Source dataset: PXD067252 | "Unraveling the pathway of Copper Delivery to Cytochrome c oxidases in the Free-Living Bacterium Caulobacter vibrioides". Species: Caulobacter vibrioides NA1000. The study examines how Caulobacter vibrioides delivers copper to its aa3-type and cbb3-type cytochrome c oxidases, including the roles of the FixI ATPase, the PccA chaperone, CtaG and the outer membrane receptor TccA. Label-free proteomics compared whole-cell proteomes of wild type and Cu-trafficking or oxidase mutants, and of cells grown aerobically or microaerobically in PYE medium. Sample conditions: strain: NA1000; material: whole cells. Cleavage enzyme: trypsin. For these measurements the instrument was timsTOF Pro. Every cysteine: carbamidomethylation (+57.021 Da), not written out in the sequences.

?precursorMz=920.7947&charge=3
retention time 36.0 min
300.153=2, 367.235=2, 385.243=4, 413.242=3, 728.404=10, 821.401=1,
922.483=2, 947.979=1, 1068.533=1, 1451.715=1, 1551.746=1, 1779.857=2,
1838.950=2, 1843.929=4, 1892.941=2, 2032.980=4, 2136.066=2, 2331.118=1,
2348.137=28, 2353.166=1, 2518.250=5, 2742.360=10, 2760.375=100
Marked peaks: 728.40 y8; 922.48 y10; 1451.72 y16; 1779.86 y19; 1892.94 y20; 2136.07 y22; 1068.53 y22(2+); 2348.14 y24; 2518.25 y26; 300.15 b3; 413.24 b4; 2032.98 b20; 2331.12 y24-NH3; 2353.17 b24-H2O; 385.24 a4; 2760.38 prec
Call: ELGIPDDKLNVN[+0.9840]GGACALGHPIGASGAR (more likely than not) or ELGIPDDKLN[+0.9840]VNGGACALGHPIGASGAR (less likely)
The peaks do not settle the modification site.